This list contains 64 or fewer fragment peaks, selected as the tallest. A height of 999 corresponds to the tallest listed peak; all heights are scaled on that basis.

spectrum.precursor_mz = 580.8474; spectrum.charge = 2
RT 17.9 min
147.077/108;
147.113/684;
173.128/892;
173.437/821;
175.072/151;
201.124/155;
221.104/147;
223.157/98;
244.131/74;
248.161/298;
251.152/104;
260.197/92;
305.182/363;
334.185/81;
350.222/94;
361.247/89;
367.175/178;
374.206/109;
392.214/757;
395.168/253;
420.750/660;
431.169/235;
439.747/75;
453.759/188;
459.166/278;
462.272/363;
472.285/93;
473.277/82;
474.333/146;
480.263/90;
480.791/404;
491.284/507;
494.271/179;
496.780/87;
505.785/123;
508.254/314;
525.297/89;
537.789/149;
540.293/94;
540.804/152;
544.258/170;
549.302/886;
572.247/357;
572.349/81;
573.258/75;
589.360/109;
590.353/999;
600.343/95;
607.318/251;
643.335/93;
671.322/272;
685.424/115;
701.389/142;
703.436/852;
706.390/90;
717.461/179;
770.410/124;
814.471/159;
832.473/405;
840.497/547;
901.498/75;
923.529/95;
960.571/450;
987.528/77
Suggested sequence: TVKDKDITLK
Probability correct: 99%
Runners-up: none in contention
Modifications: none
Monoisotopic mass: 1159.6812 Da
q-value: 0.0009
Source protein: DNA topoisomerase 1 (topA, Q18BD6)
Protein's organism: Clostridioides difficile
Residues the ladder does not order: T1-V2
Marked peaks:
147.11: y1
260.20: y2
361.25: y3
474.33: y4
589.36: y5
717.46: y6
832.47: y7
960.57: y8
480.79: y8^2
201.12: b2
572.35: b5
901.50: b8
350.22: y6-H2O^2
814.47: y7-H2O
472.29: y8-NH3^2
392.21: b7-NH3^2
173.13: a2
Probably co-isolated: SSM[+15.9949]HLVVSGTK, charge 2, m/z 581.30; its peaks: b2 175.07, y2 248.16, y3 305.18, b4 459.17, y5 491.28, y6 590.35, b6 671.32, y7 703.44, y8 840.50, y9 987.53

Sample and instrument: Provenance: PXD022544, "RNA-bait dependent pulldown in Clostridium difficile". Origin (species): Clostridioides difficile 630. Experimental condition: strain: 630; material: cell lysate; extract: RNA-bait pull-down eluate (streptavidin beads). Proteolysis: trypsin. Fragmentation by HCD; spectra measured on Orbitrap Fusion.